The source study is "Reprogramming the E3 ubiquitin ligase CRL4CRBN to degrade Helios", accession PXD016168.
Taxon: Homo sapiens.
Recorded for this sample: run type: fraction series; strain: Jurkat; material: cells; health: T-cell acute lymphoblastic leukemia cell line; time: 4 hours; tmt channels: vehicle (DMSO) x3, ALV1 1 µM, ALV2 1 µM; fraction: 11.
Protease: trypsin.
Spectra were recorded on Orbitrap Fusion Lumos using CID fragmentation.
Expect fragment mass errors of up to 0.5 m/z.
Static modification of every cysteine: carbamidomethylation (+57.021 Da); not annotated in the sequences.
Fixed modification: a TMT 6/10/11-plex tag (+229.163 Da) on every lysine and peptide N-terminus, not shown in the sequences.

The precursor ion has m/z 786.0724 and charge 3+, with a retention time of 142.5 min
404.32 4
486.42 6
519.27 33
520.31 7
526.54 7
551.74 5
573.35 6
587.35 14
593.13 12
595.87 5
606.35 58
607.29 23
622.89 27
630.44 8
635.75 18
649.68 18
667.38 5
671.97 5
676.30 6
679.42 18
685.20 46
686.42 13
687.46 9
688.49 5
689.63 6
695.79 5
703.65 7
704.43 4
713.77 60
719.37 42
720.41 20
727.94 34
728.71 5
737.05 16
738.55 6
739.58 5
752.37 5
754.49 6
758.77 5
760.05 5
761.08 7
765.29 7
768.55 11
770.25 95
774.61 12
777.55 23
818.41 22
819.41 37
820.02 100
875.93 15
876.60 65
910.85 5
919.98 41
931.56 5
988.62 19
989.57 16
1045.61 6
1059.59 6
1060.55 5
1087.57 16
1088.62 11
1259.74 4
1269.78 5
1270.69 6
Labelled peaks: y3 at 404.32; b4 at 486.42; y4 at 519.27; y4 iso1 at 520.31; b5 at 573.35; b12^2 at 593.13; y5 at 606.35; y5 iso1 at 607.29; b6 at 630.44; y12^2 at 635.75; b13^2 at 649.68; b14^2 at 685.20; b15^2 at 713.77; y6 at 719.37; y6 iso1 at 720.41; b16-18^2 at 761.08; b16^2 at 770.25; y7 at 818.41; b17^2 at 819.41; b18^2 at 875.93; b19^2 at 919.98; y8 at 931.56; y9 at 988.62; y10 at 1059.59; y10 iso1 at 1060.55; b11 at 1087.57; b11 iso1 at 1088.62; y12 at 1269.78
Proposed peptide: GAGASGGPSTDPLAGLVLSDNDR [99%]
Error: +3.6 ppm; Backbone bonds with an ion: 13 of 22; From protein: Mitogen-activated protein kinase 7 (MAPK7, Q13164); Species: Homo sapiens; Precursor neutral mass: 2355.195 Da; Residues the ladder does not order: G1-A4, G7-D11, N21-R23